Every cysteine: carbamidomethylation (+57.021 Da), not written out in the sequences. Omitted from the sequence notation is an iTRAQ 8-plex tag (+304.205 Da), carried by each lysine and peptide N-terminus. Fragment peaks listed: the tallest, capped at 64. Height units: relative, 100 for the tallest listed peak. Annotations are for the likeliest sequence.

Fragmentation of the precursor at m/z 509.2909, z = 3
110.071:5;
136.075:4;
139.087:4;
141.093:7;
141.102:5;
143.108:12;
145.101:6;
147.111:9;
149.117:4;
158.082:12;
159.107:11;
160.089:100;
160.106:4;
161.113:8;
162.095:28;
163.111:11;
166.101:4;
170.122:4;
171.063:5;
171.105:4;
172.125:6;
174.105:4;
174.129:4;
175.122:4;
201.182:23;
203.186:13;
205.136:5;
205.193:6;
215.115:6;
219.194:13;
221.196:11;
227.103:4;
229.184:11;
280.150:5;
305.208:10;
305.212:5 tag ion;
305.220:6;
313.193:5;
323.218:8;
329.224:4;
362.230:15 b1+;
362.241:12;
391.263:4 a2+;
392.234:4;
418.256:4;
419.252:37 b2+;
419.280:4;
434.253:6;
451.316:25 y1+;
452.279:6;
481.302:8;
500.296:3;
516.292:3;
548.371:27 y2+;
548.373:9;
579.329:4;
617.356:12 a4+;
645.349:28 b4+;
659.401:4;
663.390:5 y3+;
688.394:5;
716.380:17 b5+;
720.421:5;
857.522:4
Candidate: GGPEAFDPK, fairly high
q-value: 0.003 | From protein: Exocyst complex component 5 (Exoc5, Q3TPX4) | Taxon: Mus musculus | Observed mass: 1524.851 Da

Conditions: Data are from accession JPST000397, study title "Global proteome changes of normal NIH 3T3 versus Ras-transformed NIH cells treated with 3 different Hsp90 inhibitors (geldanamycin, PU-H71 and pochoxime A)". Sample origin: Mus musculus. Sample conditions: material: cultured fibroblast cells; time: 24 h treatment; medium: DMEM with 10% fetal bovine serum; mixed in run: normal NIH-3T3 and Ras-transformed NIH-3T3 cells treated with vehicle (DMSO), geldanamycin, PU-H71 or pochoxime A. Digest: trypsin. MS instrument: TripleTOF 5600.